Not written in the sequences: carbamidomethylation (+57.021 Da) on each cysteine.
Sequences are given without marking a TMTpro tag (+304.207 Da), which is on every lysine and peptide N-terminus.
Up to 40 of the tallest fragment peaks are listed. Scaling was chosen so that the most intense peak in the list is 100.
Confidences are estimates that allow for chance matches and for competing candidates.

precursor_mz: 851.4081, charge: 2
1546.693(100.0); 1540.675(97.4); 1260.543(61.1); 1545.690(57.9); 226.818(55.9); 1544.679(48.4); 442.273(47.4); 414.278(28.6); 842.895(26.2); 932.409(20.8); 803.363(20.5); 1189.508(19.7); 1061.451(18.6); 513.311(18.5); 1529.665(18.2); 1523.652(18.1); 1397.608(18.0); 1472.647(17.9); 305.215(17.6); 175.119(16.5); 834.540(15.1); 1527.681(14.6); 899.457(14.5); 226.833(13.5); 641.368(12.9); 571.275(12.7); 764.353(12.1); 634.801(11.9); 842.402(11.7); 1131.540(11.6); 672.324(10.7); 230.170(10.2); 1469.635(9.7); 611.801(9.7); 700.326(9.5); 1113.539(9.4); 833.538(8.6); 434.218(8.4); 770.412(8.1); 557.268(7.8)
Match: HAQEEMTHMQR [very high]
Modifications: only the fixed ones
Molecular formula: C63[13C]7H113N21[15N]2O22S2
Theoretical neutral mass: 1700.8047 Da
Matched intensity: 46%
Neutral mass: 1700.802 Da
Interpreted peaks: 175.119 -> y1 | 305.215 -> intact tag | 414.278 -> a1 | 434.218 -> y3 | 442.273 -> b1 | 513.311 -> b2 | 557.268 -> b7-H2O++ | 571.275 -> y4 | 634.801 -> b8++ | 641.368 -> b3 | 672.324 -> y5 | 700.326 -> b9++ | 764.353 -> b10++ | 770.412 -> b4 | 803.363 -> y6 | 842.402 -> precursor-H2O++ | 842.895 -> precursor-NH3++ | 899.457 -> b5 | 932.409 -> y7 | 1061.451 -> y8 | 1113.539 -> b7-H2O | 1131.540 -> b7 | 1189.508 -> y9 | 1260.543 -> y10

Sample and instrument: Protease: trypsin. The instrument used was Orbitrap Fusion Lumos.